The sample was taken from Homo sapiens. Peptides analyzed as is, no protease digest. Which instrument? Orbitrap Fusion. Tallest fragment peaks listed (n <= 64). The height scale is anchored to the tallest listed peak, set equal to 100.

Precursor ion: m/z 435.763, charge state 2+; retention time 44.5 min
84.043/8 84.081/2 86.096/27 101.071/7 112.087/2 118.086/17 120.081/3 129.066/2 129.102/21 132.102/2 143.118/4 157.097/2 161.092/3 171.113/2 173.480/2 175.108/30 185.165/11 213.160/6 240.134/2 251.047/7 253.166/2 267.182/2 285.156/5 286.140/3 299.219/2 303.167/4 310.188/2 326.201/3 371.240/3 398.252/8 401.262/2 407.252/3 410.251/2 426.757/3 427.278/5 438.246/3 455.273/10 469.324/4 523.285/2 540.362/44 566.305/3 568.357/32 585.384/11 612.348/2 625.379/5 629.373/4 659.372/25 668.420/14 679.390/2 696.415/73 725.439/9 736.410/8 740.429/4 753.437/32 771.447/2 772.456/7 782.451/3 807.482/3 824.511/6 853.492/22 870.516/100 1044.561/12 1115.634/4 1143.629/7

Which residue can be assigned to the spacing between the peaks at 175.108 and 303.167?
The gap amounts to 128.059; the matching residue is glutamine (Q) at residue mass 128.059.

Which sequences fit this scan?
AGIRGIQGV, probability 99%

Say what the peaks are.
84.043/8[immonium Q-NH3] 84.081/2[n/a] 86.096/27[immonium L/I] 101.071/7[a2] 112.087/2[immonium R-NH3] 118.086/17[y1] 120.081/3[n/a] 129.066/2[b2] 129.102/21[n/a] 132.102/2[n/a] 143.118/4[int(GI-CO)] 157.097/2[y2-H2O] 161.092/3[n/a] 171.113/2[int(GI)] 173.480/2[n/a] 175.108/30[y2] 185.165/11[n/a] 213.160/6[n/a] 240.134/2[n/a] 251.047/7[n/a] 253.166/2[n/a] 267.182/2[n/a] 285.156/5[y3-H2O] 286.140/3[y3-NH3] 299.219/2[n/a] 303.167/4[y3] 310.188/2[n/a] 326.201/3[n/a] 371.240/3[n/a] 398.252/8[b4] 401.262/2[n/a] 407.252/3[n/a] 410.251/2[n/a] 426.757/3[precursor-H2O 2+] 427.278/5[a5] 438.246/3[b5-NH3] 455.273/10[b5] 469.324/4[n/a] 523.285/2[n/a] 540.362/44[a6] 566.305/3[n/a] 568.357/32[b6] 585.384/11[n/a] 612.348/2[y6-NH3] 625.379/5[n/a] 629.373/4[y6] 659.372/25[n/a] 668.420/14[a7] 679.390/2[b7-NH3] 696.415/73[b7] 725.439/9[a8] 736.410/8[b8-NH3] 740.429/4[n/a] 753.437/32[b8] 771.447/2[n/a] 772.456/7[n/a] 782.451/3[y8-NH3] 807.482/3[n/a] 824.511/6[n/a] 853.492/22[n/a] 870.516/100[precursor] 1044.561/12[n/a] 1115.634/4[n/a] 1143.629/7[n/a]

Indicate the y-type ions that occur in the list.
y1, y2, y3 and y6.

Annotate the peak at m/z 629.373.
m/z 629.373, ion y6, the last 6 residues (RGIQGV), charge 1+.

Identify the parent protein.
Protein EFR3 homolog A (EFR3A, Q14156), residues 167 to 175.

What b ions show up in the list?
b2, b4, b5, b6, b7 and b8.